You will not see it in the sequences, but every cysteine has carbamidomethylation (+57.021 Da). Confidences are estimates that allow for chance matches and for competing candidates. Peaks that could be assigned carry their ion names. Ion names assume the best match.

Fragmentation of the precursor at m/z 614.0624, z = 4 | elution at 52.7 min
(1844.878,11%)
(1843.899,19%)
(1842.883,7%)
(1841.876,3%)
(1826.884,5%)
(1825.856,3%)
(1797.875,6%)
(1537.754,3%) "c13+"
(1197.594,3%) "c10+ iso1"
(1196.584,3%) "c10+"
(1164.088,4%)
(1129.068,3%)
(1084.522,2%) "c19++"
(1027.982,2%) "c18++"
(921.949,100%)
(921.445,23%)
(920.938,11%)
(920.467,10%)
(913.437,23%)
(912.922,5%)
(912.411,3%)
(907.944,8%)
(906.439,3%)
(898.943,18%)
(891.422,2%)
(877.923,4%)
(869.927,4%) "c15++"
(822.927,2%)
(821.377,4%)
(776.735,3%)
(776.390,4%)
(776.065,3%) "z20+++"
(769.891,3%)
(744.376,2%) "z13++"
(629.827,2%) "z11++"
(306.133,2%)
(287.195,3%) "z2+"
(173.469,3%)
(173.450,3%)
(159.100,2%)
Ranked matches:
- (pyro)-QAEEKPQRTQNINSNANMLRK, probability 90%
Elemental formula: C100H169N35O35S; Precursor error: -1.5 ppm; Explained intensity: 9%; Backbone bonds with an ion: 7 of 20; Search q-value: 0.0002; Precursor neutral mass: 2452.220 Da

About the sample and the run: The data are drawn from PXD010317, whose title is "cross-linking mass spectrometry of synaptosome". This sample is of Mus musculus origin. Sample details: run type: fraction series; strain: C57BL/6; material: hippocampus; extract: synaptosome fraction; treatment: DSSO cross-linking; fraction: SCX fraction 18. Protease: trypsin. Recorded with ETD fragmentation (instrument: LTQ Orbitrap Elite).